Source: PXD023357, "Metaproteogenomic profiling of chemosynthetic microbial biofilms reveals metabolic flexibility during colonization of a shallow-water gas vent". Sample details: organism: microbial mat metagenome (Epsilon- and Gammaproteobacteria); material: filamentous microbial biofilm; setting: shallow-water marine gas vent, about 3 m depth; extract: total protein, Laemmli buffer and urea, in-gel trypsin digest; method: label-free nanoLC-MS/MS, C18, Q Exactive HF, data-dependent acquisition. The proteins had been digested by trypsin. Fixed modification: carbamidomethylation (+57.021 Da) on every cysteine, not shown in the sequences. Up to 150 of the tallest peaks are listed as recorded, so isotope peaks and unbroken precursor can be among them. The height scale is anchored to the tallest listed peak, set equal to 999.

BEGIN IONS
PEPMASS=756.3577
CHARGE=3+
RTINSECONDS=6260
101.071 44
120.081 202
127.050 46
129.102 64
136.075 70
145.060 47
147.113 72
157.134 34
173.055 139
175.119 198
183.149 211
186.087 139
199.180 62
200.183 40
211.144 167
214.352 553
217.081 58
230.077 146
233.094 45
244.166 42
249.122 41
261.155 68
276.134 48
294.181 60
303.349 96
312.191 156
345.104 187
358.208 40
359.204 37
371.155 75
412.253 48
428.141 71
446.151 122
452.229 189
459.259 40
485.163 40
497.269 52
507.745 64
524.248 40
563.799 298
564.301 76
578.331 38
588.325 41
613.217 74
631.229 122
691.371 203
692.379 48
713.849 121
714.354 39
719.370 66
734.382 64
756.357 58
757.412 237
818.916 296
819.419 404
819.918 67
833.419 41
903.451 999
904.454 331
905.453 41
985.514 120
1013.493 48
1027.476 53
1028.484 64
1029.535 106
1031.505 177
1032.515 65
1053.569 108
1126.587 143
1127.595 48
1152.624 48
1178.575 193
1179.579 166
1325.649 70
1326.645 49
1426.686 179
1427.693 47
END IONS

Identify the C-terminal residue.
Arginine, i.e. R.

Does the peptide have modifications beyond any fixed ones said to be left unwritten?
Yes, specifically deamidation on N1.

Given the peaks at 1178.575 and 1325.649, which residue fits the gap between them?
The match is phenylalanine (F): gap 147.074, residue mass 147.068.

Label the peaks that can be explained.
* 175.119 = y1 +R
* 691.371 = y6
* 903.451 = y8 +PD
* 452.229 = y8^2
* 1031.505 = y9 +Q
* 1178.575 = y10 +F
* 1325.649 = y11 +F
* 1426.686 = y12 +T
* 713.849 = y12^2
* 818.916 = y14^2 +PI
* 173.055 = b2 +N(+0.98)G
* 230.077 = b3 +G
* 345.104 = b4 +D
* 446.151 = b5 +T
* 631.229 = b7 +GQ
* 1013.493 = y9-18
* 507.745 = y9-17^2
* 428.141 = b5-18
* 485.163 = b6-18
* 613.217 = b7-18
* 145.060 = a2
* 756.357 = p^3
* 183.149 = int(PI-28)
* 186.087 = int(GQ)
* 211.144 = int(PI)
* 217.081 = int(DT)
* 249.122 = int(TF)
* 276.134 = int(FQ)
* 294.181 = int(PIT-18)
* 312.191 = int(PIT)
* 459.259 = int(PITF)
* 524.248 = int(TFFQ)
* 734.382 = int(PITFFQ)
* 101.071 = immonium Q
* 120.081 = immonium F
* 692.379 = y6+i
* 714.354 = y12^2+i
* 819.419 = y14^2+i
* 819.918 = y14^2+2i
* 904.454 = y8+i
* 905.453 = y8+2i
* 1032.515 = y9+i
* 1179.579 = y10+i
* 1326.645 = y11+i
* 1427.693 = y12+i

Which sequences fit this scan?
N(+0.98)GGDTGQPITFFQPDSETAKR - 98%

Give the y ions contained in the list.
y1, y6, y8, y9, y10, y11, y12 and y14.

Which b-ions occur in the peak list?
b2, b3, b4, b5 and b7.

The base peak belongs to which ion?
That's y8 at m/z 903.451, in other words the last 8 residues (PDSETAKR), charge 1+.

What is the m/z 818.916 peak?
m/z: 818.916 | Ion: y14^2 | Description: the last 14 residues (PITFFQPDSETAKR), charge 2+